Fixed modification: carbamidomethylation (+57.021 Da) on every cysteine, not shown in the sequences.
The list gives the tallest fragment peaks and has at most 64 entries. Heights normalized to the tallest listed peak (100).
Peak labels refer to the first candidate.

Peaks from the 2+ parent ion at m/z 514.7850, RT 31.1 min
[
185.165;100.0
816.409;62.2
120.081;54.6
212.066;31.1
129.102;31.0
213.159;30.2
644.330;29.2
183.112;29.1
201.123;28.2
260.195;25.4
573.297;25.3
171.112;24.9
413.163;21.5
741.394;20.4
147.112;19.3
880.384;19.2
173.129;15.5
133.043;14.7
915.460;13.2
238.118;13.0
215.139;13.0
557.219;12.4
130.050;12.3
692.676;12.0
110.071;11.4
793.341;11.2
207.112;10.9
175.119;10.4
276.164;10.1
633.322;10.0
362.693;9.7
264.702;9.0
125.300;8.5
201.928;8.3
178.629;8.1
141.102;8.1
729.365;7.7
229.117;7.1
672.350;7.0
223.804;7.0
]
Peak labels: 147.112 y(1) | 260.195 y(2) | 672.350 y(6) | 729.365 y(7) | 816.409 y(8) | 915.460 y(9) | 213.159 b(2) | 129.102 y(1)-H2O | 185.165 a(2) | 413.163 internal-PEAD
Likeliest peptide: LVSGPEADIK
Posterior probability: 99%
Precursor error: +0.5 ppm | Share of listed intensity explained: 40% | Cleavages seen: 6 of 9 | Measured neutral mass: 1027.555 Da | Residues whose order the peaks leave open: P5-D8

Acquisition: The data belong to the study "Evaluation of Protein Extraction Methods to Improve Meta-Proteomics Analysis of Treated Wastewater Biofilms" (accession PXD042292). Cleaved with trypsin. Acquisition instrument: Q Exactive HF.